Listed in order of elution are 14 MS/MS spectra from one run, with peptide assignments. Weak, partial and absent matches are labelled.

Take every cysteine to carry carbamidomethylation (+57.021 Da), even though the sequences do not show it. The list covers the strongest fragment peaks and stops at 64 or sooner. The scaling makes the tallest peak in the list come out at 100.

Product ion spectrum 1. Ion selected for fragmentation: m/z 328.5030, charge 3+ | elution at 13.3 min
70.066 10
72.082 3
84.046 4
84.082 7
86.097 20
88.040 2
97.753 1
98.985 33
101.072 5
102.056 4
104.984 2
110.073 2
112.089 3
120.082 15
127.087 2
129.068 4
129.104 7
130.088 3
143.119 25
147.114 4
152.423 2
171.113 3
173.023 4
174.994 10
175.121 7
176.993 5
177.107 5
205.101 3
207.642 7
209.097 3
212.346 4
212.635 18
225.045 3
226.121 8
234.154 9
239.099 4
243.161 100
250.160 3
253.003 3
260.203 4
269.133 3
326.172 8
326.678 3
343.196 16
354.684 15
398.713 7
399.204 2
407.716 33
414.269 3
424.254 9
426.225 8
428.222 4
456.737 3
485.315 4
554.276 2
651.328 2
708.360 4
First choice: AGFGPQHNR
Conf.: 99%
Other contenders: none found
Elemental formula: C42H62N16O12 | Calculated mass: 982.4733 Da | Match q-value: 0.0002 | Source protein: OCIA domain-containing protein 2 (OCIAD2, Q56VL3) | Position in protein: 120-128
What each peak is: 120.082 imm(F); 354.684 y6++; 70.066 imm(P); 326.172 y5++; 426.225 y3; 175.121 y1; 101.072 a2; 129.068 b2; 84.046 imm(Q-NH3); 428.222 y7++; 708.360 y6; 112.089 imm(R-NH3); 269.133 y4-NH3++; 205.101 y3-NH3++; 456.737 y8++; 651.328 y5; 554.276 y4; 110.073 imm(H)

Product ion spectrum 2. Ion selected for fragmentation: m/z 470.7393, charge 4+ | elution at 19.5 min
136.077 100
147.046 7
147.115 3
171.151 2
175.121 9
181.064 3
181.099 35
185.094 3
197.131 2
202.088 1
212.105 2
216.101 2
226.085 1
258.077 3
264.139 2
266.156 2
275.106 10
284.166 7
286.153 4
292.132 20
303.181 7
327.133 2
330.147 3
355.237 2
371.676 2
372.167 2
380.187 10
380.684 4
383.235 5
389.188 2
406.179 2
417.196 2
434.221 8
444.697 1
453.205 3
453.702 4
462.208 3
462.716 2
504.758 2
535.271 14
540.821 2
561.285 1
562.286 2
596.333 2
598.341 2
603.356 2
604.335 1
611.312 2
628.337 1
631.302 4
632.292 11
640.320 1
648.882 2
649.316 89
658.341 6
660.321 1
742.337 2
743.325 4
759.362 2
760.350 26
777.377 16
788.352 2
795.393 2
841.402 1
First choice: SPVVPNYDNVHPNYHK
Conf.: 95%
Other contenders: none found
Elemental formula: C85H122N24O25 | Calculated mass: 1878.9013 Da | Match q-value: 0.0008 | Source protein: Eukaryotic translation initiation factor 3 subunit L (EIF3L, Q9Y262) | Position in protein: 422-437
What each peak is: 136.077 imm(Y); 284.166 b3; 658.341 y5; 383.235 b4; 147.115 y1; 185.094 b2; 562.286 y9++; 795.393 y6; 266.156 b3-H2O; 504.758 y8++; 355.237 a4; 660.321 b12++; 561.285 y4

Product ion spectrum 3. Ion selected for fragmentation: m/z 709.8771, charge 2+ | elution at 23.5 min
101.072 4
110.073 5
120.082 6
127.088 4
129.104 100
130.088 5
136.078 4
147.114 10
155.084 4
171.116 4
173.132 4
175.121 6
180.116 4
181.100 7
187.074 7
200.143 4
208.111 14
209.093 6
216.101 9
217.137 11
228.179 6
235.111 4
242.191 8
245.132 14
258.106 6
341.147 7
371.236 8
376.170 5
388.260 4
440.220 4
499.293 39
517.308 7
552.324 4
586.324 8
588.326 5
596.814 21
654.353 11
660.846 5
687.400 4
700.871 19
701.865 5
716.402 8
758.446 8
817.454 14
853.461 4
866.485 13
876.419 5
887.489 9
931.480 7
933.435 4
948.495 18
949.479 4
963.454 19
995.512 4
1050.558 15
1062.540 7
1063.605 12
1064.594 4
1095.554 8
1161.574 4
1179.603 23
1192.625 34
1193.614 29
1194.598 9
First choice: QPPTESQVTYLR
Conf.: 75%
Other contenders: none found
What each peak is: 1193.614 y10; 700.871 precursor-H2O++; 208.111 b2-H2O; 866.485 y7; 175.121 y1; 209.093 b2-NH3; 588.326 y10-H2O++; 101.072 a1; 552.324 y4; 995.512 y8; 136.078 imm(Y)

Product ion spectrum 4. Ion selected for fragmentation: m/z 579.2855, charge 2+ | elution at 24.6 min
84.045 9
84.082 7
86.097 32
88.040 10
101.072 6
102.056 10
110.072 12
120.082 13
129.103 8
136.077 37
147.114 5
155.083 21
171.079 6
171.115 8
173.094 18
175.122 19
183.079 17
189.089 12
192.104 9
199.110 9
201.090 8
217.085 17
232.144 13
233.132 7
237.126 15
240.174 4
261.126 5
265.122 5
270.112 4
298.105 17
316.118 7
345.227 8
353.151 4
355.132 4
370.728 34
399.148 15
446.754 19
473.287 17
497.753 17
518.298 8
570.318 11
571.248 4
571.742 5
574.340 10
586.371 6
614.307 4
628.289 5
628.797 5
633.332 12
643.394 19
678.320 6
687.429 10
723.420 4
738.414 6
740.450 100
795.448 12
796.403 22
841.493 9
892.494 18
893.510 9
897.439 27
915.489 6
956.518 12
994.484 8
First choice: YPTYDLTER
Conf.: 75%
Other contenders: none found
What each peak is: 136.077 imm(Y); 86.097 imm(L/I); 897.439 y7; 796.403 y6; 175.122 y1; 497.753 y8++; 633.332 y5; 102.056 imm(E); 88.040 imm(D); 84.045 imm(E-H2O); 994.484 y8; 518.298 y4; 233.132 a2; 261.126 b2

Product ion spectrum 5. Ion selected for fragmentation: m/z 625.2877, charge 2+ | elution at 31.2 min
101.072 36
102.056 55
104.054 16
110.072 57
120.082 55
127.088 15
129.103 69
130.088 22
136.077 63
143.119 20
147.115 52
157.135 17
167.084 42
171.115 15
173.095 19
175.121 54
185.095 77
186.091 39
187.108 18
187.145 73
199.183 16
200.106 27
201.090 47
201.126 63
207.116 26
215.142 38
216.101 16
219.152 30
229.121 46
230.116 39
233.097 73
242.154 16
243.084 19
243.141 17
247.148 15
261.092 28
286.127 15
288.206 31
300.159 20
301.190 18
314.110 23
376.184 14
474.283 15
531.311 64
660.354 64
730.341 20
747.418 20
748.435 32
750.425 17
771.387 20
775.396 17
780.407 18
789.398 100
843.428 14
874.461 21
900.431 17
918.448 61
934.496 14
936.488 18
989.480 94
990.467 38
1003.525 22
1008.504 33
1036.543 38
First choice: EMAEEEGWIR
Conf.: 99%
Other contenders: none found
Elemental formula: C53H80N14O19S | Calculated mass: 1248.5445 Da | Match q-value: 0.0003 | Source protein: Spectrin beta chain, non-erythrocytic 1 (SPTBN1, Q01082) | Position in protein: 646-655
What each peak is: 789.398 y6; 989.480 y8; 233.097 a2; 531.311 y4; 660.354 y5; 918.448 y7; 102.056 a1; 175.121 y1; 288.206 y2; 261.092 b2; 771.387 y6-H2O; 243.084 b2-H2O; 900.431 y7-H2O; 104.054 imm(M); 474.283 y3

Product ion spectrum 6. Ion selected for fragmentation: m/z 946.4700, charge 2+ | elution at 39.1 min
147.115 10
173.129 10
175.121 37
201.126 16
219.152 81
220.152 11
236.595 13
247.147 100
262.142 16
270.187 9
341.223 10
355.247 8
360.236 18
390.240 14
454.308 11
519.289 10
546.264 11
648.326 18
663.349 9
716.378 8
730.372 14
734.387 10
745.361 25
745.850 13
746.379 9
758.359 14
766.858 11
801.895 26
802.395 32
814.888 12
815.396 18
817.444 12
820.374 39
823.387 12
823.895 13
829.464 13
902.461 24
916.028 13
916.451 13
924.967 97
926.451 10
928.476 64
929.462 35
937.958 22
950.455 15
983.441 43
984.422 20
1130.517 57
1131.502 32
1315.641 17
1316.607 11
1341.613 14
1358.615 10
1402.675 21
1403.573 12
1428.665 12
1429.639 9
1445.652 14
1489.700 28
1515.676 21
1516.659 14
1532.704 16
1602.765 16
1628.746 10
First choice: FVLSSGK(carb)FYGDEEKDK
Conf.: 90%
Other contenders: none found
Elemental formula: C85H126N20O29 | Calculated mass: 1890.9000 Da | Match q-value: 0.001 | Source protein: Calreticulin (CALR, P27797) | Position in protein: 49-64
What each peak is: 247.147 b2; 219.152 a2; 1130.517 y9; 983.441 y8; 820.374 y7; 937.958 precursor-NH3++; 1515.676 y13-NH3; 360.236 b3; 648.326 y5; 815.396 y14-NH3++ 13C; 1532.704 y13; 262.142 y2; 390.240 y3; 1341.613 y11-NH3; 1445.652 y12; 823.895 y14++ 13C; 823.387 y14++; 814.888 y14-NH3++; 766.858 y13++; 1358.615 y11; 1628.746 y14-NH3; 519.289 y4; 147.115 y1

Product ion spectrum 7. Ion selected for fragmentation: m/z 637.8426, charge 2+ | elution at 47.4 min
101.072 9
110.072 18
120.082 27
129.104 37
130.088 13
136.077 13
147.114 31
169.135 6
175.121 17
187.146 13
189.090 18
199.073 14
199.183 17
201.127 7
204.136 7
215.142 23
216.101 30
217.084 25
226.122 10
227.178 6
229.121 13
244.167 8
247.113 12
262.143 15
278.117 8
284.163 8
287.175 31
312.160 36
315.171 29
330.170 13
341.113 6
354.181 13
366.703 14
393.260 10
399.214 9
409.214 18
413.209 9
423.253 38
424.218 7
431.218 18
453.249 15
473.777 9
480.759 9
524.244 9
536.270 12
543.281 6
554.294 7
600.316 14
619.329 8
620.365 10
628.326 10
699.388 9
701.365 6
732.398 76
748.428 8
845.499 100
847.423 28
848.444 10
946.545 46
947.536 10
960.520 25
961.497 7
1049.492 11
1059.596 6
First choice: TGGVIDPVHSHR
Conf.: 99%
Other contenders: none found
Elemental formula: C54H87N19O17 | Calculated mass: 1273.6527 Da | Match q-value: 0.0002
What each peak is: 732.398 y6; 312.160 DPV internal; 287.175 a4; 216.101 b3; 315.171 b4; 847.423 y7; 960.520 y8; 110.072 imm(H); 175.121 y1; 366.703 y6++; 536.270 y4; 480.759 y8++; 399.214 y3; 424.218 y7++; 1059.596 y9; 543.281 b6

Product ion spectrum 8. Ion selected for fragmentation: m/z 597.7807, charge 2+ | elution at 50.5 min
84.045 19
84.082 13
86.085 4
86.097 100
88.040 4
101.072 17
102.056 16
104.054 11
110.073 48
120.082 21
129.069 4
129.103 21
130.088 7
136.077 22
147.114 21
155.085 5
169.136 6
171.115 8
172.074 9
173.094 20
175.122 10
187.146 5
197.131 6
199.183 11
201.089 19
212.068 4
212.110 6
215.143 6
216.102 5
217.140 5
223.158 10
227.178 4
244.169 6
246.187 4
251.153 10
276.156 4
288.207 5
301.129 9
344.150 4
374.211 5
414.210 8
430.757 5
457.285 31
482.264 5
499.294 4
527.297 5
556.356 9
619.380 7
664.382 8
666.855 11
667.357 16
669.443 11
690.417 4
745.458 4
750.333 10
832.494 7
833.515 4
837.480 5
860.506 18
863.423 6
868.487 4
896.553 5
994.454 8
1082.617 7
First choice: AEMLDDLMEK
Conf.: 80%
Other contenders: none found
What each peak is: 86.097 imm(L/I); 147.114 y1; 129.103 y1-H2O; 173.094 a2; 84.045 imm(E-H2O); 201.089 b2; 102.056 imm(E); 84.082 imm(K-NH3); 104.054 imm(M); 750.333 y6; 994.454 y8; 130.088 y1-NH3; 863.423 y7; 276.156 y2; 88.040 imm(D)

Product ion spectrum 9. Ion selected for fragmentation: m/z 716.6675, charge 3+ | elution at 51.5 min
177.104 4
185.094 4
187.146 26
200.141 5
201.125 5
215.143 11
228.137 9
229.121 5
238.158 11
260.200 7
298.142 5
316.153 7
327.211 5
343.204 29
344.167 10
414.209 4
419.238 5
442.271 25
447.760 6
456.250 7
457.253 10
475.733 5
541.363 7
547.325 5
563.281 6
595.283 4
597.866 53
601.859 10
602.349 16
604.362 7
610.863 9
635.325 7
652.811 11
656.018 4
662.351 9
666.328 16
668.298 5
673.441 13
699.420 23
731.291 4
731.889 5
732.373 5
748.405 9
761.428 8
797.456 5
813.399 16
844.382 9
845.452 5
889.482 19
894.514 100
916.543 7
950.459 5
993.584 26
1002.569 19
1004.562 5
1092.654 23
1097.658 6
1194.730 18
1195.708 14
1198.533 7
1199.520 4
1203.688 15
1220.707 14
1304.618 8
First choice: SPYDHMLPGAEHFAEYAGR
Conf.: 90%
Other contenders: none found
Elemental formula: C96H134N26O29S | Calculated mass: 2146.9531 Da | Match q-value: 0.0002 | Source protein: 3-mercaptopyruvate sulfurtransferase (MPST, P25325) | Position in protein: 70-88
What each peak is: 666.328 y6; 813.399 y7; 652.811 y12++; 844.382 b7; 1304.618 y12; 1198.533 b11; 475.733 y8++; 950.459 y8; 668.298 b12++; 185.094 b2; 731.291 b6

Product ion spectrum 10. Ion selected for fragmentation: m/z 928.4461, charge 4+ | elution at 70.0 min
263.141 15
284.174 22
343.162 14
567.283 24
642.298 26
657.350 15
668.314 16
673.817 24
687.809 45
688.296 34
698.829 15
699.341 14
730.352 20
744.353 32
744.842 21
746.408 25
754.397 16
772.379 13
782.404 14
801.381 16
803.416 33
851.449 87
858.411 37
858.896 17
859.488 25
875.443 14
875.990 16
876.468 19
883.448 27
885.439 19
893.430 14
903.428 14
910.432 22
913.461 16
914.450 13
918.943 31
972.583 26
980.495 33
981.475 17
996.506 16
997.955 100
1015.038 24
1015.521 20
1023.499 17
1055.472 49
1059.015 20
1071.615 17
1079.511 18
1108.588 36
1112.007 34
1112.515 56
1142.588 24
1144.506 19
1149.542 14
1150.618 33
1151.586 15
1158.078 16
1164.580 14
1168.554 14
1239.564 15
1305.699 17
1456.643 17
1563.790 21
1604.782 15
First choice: NDLSHPIHADNCLLDPEANECWKEPPAYTFR as its M+1 isotope
Conf.: 60%
Other contenders: NDLSHPIHADN(deam)CLLDPEANECWKEPPAYTFR, probability 25%
Either deamidation, or the instrument picked a heavier isotope.
Source protein: Prolyl 3-hydroxylase 2 (P3H2, Q8IVL5) | Position in protein: 573-603
What each peak is (top candidate): 997.955 y16++; 851.449 y7; 1112.515 y18++ 13C; 1055.472 y17++; 687.809 b12++; 858.411 b15++; 1108.588 y9; 1112.007 y18++; 980.495 y8; 744.353 b13++; 754.397 y6; 657.350 y5; 1239.564 y20-H2O++; 1168.554 y19++; 343.162 b3; 914.450 b8

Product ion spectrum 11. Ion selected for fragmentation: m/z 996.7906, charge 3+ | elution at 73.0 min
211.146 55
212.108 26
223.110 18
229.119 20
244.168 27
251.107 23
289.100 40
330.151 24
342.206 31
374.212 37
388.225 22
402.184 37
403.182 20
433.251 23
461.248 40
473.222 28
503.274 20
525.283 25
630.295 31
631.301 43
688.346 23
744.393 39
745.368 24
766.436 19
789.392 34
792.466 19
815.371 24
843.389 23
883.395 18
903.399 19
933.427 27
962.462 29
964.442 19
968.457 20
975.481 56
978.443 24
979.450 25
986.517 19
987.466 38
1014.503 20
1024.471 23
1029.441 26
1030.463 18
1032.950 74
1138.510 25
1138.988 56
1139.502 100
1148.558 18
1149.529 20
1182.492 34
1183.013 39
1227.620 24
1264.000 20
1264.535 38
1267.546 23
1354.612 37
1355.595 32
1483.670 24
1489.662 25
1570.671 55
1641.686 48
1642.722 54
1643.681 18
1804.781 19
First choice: YSPIYSPDPYYASESEYWTYHGSPK as its M+1 isotope
Conf.: 99%
Other contenders: none found
Elemental formula: C141H183N29O44 | Calculated mass: 2986.2974 Da | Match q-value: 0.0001 | Source protein: Actin-binding LIM protein 3 (ABLIM3, O94929) | Position in protein: 471-495
What each peak is: 1032.950 y17++; 975.481 y8; 1138.988 y19++; 1570.671 y13; 1641.686 y14; 461.248 b4; 1354.612 y11; 1182.492 y20++; 789.392 y7; 244.168 y2; 1138.510 y9; 525.283 y5; 330.151 b3-H2O; 1483.670 y12; 251.107 b2; 688.346 y6; 388.225 y4; 1804.781 y15; 223.110 a2

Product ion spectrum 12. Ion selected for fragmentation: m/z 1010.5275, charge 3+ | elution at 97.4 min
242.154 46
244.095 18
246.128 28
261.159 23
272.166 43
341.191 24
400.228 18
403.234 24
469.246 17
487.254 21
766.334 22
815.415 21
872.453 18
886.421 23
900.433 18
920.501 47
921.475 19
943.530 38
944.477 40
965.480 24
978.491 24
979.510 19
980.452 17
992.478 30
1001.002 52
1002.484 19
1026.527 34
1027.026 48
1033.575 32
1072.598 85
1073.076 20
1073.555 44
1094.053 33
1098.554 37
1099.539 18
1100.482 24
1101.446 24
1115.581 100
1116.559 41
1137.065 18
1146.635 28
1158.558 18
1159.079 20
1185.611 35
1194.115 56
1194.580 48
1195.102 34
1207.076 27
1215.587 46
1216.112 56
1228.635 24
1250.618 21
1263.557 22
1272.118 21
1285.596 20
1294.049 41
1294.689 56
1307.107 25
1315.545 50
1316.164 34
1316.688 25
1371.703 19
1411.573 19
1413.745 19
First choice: not identified

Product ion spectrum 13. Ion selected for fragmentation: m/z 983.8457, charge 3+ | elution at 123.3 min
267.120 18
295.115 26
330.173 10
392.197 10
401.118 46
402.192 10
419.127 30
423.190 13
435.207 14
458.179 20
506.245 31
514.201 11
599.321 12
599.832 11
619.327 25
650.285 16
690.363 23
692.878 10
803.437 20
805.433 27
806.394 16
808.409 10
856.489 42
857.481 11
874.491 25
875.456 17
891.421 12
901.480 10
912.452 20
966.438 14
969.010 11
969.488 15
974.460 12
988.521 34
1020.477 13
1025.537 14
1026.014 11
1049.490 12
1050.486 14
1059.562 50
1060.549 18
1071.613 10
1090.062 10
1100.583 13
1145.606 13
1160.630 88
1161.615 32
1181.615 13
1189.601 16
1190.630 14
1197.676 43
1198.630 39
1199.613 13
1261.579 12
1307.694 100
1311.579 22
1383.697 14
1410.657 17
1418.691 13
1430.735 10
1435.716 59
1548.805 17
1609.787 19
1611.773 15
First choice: YMYLAQELLVDPEWPPKPQTTTEAK as its M+1 isotope
Conf.: 90%
Other contenders: none found
Elemental formula: C136H206N30O41S | Calculated mass: 2947.4677 Da | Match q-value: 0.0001 | Source protein: Polyamine-transporting ATPase 13A3 (ATP13A3, Q9H7F0) | Position in protein: 1187-1211
What each peak is: 295.115 b2; 912.452 y16++; 458.179 b3; 1609.787 y14; 267.120 a2; 875.456 y8; 1189.601 y21++; 1025.537 y18++; 1383.697 y12; 1100.583 y10; 1145.606 y20-NH3++; 1418.691 b12-H2O; 599.321 y11++; 969.010 y17++; 1090.062 y19++

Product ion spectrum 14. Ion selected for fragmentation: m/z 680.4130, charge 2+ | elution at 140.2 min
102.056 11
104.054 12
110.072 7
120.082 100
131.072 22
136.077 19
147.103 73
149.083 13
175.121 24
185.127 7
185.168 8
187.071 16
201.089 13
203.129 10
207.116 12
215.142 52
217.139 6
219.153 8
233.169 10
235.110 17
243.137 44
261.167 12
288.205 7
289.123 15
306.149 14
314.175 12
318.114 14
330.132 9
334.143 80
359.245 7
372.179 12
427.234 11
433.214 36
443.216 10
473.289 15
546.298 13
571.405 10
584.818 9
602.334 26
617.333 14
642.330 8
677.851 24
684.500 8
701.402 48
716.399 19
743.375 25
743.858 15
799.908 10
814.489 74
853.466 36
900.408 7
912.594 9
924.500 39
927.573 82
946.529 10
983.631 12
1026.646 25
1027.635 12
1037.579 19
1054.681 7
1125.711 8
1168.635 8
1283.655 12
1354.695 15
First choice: YAAAAEVLGLILR
Conf.: 85%
Other contenders: none found
Elemental formula: C63H106N16O17 | Calculated mass: 1358.7922 Da | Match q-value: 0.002 | Source protein: DNA-dependent protein kinase catalytic subunit (PRKDC, P78527) | Position in protein: 2316-2328
What each peak is: 175.121 y1; 136.077 imm(Y); 235.110 b2; 306.149 b3; 207.116 a2; 983.631 y9; 102.056 imm(E); 571.405 y5; 912.594 y8; 1125.711 y11; 1054.681 y10; 288.205 y2

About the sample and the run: Origin (species): Homo sapiens. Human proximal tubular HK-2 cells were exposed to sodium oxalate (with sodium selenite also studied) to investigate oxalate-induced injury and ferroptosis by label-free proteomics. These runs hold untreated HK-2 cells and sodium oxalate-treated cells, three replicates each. Experimental condition: strain: HK-2; material: cells. Protease for the digest: trypsin. For these measurements the instrument was Q Exactive and fragmentation was done by HCD.